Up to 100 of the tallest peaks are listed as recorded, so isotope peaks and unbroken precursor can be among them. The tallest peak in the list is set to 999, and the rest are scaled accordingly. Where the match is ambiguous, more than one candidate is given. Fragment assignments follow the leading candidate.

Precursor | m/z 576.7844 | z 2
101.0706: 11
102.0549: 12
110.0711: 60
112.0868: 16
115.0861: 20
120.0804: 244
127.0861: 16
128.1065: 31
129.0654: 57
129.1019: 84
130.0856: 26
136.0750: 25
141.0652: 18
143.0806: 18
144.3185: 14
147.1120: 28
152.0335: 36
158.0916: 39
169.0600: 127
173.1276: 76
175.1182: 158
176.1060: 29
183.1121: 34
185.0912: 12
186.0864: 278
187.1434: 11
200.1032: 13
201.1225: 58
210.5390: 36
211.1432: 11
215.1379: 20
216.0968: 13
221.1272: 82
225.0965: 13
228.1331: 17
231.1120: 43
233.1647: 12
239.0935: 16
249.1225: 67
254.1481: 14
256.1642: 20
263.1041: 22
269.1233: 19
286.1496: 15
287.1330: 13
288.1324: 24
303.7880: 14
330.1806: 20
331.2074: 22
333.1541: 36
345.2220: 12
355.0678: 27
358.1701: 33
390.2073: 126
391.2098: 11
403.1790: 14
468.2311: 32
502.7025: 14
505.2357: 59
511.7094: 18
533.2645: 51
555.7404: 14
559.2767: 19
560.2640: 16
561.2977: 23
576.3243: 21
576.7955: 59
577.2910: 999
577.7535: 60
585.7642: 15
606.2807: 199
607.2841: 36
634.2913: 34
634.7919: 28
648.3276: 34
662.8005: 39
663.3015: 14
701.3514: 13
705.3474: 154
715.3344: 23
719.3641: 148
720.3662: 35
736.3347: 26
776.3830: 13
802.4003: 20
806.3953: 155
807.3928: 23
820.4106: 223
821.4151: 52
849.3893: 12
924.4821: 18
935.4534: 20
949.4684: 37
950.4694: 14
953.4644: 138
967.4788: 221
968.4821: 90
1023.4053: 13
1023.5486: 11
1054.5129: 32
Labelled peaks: y_1+ +R = 175.1182, y_3+ +SQ = 390.2073, y_4+ +D = 505.2357, y_5+ +T = 606.2807, y_6+ +L = 719.3641, y_7+ +T = 820.4106, y_8+ +F = 967.4788, b_2+ +GQ = 186.0864, b_3+ +F = 333.1541, b_6+ +TLT = 648.3276, y_2-NH3+ = 286.1496, y_6-H2O+ = 701.3514, y_7-H2O+ = 802.4003, y_8-H2O+ = 949.4684, b_2-NH3+ = 169.0600, a_2+ = 158.0916, internal TL-CO = 187.1434, internal TL = 215.1379, internal SQ = 216.0968, internal FT-CO = 221.1272, internal FT-H2O = 231.1120, internal FT = 249.1225, imm Q = 101.0706, imm R-NH3 = 112.0868, imm F = 120.0804, y_3+ isotope = 391.2098, y_5+ isotope = 607.2841, y_6+ isotope = 720.3662, y_7+ isotope = 821.4151, y_8-H2O+ isotope = 950.4694, y_8+ isotope = 968.4821
Best match: GQFTLTDSQR
Probability correct: 99%
Mods: none; Elemental formula: C48H77N15O18; Bonds covered: 7 of 9; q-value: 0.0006; Measured neutral mass: 1151.554 Da; Peptide ends: one end was not made by the enzyme

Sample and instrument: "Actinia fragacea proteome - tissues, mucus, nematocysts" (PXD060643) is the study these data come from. The sample derives from Actinia fragacea. Conditions of this sample: extract: SDT buffer protein extract, trypsin digest. The digest was prepared with trypsin. The instrument in this experiment was Q Exactive HF; ions were fragmented by HCD.